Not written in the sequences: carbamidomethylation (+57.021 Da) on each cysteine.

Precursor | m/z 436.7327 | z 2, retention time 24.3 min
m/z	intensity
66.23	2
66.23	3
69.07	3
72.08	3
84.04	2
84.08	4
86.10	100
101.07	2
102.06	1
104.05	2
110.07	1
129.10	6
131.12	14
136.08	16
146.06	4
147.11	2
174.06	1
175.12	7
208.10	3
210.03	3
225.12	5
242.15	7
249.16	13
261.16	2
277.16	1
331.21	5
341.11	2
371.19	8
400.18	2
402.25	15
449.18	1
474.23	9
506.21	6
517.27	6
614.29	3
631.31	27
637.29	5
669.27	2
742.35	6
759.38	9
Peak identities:
175.12 y1 +R
331.21 y3 +GV
402.25 y4 +A
517.27 y5 +D
631.31 y6 +N
759.38 y7 +Q
242.15 b2 +IQ
614.29 y6-NH3
742.35 y7-NH3
371.19 y7-H2O 2+
225.12 b2-NH3
72.08 V immonium
84.04 Q-NH3 immonium
86.10 L/I immonium
101.07 Q immonium
Candidate sequences:
- IQNDAGVR (secure)
Modified residues: none | Formula: C35H61N13O13 | Monoisotopic mass: 871.4512 Da | Error: -0.4 ppm | Matched intensity: 66% | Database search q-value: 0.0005

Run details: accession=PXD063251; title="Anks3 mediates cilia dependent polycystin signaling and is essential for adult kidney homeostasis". Sample origin: Mus musculus. Recorded for this sample: strain: Pkd1 flox/flox; Pax8rtTA; TetOCre; material: primary kidney cell culture; extract: anti-Anks3 immunoprecipitate, 75 kDa gel band. Digest: trypsin. Acquisition instrument: Q Exactive Plus.